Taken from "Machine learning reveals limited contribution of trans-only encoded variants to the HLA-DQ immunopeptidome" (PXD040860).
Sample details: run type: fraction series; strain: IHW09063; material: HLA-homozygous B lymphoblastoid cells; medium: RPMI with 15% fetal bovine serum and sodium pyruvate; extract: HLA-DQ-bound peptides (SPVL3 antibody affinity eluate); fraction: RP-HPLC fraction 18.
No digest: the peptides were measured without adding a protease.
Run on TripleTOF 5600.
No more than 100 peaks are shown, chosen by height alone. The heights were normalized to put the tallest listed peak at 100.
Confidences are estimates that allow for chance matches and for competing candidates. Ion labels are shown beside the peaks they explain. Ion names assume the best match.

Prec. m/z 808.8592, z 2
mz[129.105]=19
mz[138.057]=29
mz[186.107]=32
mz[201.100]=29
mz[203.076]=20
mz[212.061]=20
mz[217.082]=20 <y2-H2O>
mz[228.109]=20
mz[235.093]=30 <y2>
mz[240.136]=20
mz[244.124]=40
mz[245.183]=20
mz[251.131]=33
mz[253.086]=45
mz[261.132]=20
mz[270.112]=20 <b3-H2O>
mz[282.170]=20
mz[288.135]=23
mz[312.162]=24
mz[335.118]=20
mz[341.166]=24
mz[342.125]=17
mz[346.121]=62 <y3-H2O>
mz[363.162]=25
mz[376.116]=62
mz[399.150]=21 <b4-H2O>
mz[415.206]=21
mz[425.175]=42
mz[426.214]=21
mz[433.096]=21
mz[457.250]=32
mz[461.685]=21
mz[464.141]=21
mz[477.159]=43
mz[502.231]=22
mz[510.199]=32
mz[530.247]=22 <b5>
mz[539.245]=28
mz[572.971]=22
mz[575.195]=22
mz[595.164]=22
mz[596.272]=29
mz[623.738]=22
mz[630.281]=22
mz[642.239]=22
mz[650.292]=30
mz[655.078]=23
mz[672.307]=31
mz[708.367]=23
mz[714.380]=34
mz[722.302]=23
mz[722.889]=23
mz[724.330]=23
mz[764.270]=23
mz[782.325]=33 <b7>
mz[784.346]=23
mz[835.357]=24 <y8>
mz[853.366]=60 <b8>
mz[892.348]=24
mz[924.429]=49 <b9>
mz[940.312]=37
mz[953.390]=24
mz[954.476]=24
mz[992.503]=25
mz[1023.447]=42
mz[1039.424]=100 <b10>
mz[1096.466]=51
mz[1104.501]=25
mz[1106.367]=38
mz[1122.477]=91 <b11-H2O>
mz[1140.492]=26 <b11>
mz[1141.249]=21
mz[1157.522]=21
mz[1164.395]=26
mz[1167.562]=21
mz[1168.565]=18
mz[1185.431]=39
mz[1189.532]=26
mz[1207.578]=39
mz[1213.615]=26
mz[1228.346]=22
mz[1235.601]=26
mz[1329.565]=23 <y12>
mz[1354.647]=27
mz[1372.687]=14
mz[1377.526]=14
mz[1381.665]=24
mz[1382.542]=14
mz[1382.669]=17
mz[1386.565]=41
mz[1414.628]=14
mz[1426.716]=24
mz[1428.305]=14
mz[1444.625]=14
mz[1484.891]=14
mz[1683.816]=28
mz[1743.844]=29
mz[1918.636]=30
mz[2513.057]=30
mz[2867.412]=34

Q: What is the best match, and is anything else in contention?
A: DATEIHDAADTIETD
Chance of being right: 99%
Next best: -

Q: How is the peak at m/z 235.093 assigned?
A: m/z 235.093 = y2; the last 2 residues (TD), charge 1+.